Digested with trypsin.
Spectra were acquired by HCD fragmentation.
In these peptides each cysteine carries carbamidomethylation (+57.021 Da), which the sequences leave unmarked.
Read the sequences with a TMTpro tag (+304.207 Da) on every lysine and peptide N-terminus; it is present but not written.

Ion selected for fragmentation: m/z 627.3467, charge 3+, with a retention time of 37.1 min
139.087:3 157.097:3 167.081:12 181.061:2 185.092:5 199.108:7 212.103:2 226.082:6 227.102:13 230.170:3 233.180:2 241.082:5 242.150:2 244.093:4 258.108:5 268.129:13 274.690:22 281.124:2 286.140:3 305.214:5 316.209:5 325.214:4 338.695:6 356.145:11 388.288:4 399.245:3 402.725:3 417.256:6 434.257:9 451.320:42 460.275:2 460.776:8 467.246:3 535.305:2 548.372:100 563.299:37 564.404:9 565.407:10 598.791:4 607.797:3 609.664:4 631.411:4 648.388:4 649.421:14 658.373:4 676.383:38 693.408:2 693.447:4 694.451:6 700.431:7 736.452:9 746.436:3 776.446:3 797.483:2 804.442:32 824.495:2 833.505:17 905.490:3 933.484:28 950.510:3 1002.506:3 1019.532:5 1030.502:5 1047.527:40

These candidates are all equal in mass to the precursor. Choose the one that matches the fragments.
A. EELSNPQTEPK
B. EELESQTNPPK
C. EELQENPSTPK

The answer is C, EELQENPSTPK.

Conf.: 0.99
Peaks accounted for: {"y1": 451.320, "y2": 548.372, "y2^2": 274.690, "y3": 649.421, "y3^2": 325.214, "y4": 736.452, "y5": 833.505, "y5^2": 417.256, "b1": 434.257, "b2": 563.299, "b3": 676.383, "b4": 804.442, "b5": 933.484, "b6": 1047.527, "y3-H2O": 631.411, "y3-H2O^2": 316.209, "b3-H2O": 658.373, "b6-NH3": 1030.502, "a2": 535.305, "a3": 648.388, "a4": 776.446, "a5": 905.490, "a6": 1019.532, "int. PS-CO": 157.097, "int. PS-H2O": 167.081, "int. PS": 185.092, "int. TP": 199.108, "int. NP": 212.103, "int. EN-H2O": 226.082, "int. LQ": 242.150, "int. EN": 244.093, "int. QE": 258.108, "int. PST-H2O": 268.129, "int. PST": 286.140, "whole tag": 305.214}